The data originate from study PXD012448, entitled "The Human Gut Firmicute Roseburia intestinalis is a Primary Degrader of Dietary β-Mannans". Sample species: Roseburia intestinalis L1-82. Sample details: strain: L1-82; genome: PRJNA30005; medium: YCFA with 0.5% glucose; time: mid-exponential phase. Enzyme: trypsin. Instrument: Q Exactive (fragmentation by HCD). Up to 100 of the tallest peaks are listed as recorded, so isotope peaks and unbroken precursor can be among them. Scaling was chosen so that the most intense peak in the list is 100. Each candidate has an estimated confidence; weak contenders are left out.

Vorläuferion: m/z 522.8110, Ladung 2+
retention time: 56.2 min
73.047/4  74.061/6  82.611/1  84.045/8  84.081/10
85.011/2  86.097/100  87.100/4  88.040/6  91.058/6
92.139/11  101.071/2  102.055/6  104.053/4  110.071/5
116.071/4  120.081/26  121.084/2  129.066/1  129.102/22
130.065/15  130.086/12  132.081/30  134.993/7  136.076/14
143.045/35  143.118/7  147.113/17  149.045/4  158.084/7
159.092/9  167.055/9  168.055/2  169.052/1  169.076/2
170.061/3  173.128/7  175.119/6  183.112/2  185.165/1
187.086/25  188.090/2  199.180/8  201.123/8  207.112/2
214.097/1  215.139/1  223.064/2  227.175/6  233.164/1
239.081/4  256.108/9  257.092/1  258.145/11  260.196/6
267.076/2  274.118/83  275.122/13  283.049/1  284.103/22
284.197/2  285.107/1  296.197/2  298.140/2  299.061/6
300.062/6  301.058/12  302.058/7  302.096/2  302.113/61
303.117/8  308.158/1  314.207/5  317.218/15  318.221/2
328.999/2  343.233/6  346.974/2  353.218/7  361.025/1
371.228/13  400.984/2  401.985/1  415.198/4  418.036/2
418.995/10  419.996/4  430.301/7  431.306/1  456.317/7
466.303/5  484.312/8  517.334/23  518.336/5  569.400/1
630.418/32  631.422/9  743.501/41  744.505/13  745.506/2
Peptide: DWLISLGIK (prob. 99%)
Modifications: none; Elemental formula: C50H81N11O13; Error: +5.7 ppm; Explained intensity: 61%; Bond coverage: 7 of 8; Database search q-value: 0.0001; Taxon: Roseburia intestinalis; Precursor neutral mass: 1043.607 Da; Order not shown by the fragments: D1-W2
Peak labels:
84.081	immonium K-NH3
86.097	immonium L/I
87.100	immonium L/I isotope
88.040	a1+
129.102	y1-H2O+
130.086	y1-NH3+
147.113	y1+
159.092	immonium W
173.128	int. IS-CO
183.112	int. IS-H2O
199.180	int. LI-CO
201.123	int. IS
227.175	int. LI
258.145	int. SLG
260.196	y2+
274.118	a2+
275.122	a2+ isotope
284.103	b2-H2O+
284.197	int. LGI
285.107	b2-H2O+ isotope
296.197	int. LIS-H2O
302.113	b2+
303.117	b2+ isotope
314.207	int. LIS
317.218	y3+
318.221	y3+ isotope
371.228	int. ISLG
415.198	b3+
430.301	y4+
431.306	y4+ isotope
517.334	y5+
518.336	y5+ isotope
630.418	y6+
631.422	y6+ isotope
743.501	y7+
744.505	y7+ isotope
745.506	y7+ 2nd isotope